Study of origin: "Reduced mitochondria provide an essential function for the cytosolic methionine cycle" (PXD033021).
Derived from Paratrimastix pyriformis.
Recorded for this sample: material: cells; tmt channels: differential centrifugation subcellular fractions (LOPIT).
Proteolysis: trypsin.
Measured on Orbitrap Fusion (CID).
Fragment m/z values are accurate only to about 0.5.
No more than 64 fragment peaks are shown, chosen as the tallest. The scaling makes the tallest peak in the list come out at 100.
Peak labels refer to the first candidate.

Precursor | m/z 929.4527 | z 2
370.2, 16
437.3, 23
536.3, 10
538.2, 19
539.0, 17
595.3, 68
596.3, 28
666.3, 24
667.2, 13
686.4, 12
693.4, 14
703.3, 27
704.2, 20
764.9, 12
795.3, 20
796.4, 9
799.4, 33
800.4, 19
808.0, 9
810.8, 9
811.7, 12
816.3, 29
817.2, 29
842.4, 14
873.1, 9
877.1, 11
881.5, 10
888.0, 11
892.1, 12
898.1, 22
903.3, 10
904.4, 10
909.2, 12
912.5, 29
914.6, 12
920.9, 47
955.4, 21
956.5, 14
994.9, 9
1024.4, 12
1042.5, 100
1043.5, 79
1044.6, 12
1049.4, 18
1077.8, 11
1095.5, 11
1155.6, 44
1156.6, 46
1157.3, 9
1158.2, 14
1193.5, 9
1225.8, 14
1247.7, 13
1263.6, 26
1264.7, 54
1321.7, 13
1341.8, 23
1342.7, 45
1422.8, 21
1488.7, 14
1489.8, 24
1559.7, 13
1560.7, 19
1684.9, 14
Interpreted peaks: 370.2 = b4, 437.3 = y3, 538.2 = y4, 595.3 = y5, 596.3 = y5 M+1, 666.3 = y6, 667.2 = y6 M+1, 686.4 = b6-NH3, 703.3 = b6, 795.3 = y7, 796.4 = y7 M+1, 799.4 = b7-NH3, 800.4 = b7-NH3 M+1, 816.3 = b7, 903.3 = b8, 920.9 = precursor-H2O++, 955.4 = y8, 956.5 = y8 M+1, 1024.4 = y9-H2O, 1042.5 = y9, 1043.5 = y9 M+1, 1155.6 = y10, 1263.6 = b11, 1341.8 = y11, 1488.7 = y12, 1559.7 = y13
Possible peptides: {"NLAAFWISC(cam)EAGTYVR": "99%"}
Modified residues: carbamidomethylation on C9 | Calculated mass: 1856.8880 Da | Share of listed intensity explained: 54% | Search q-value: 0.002 | Species: Paratrimastix pyriformis | Order not shown by the fragments: N1-A3, Y14-R16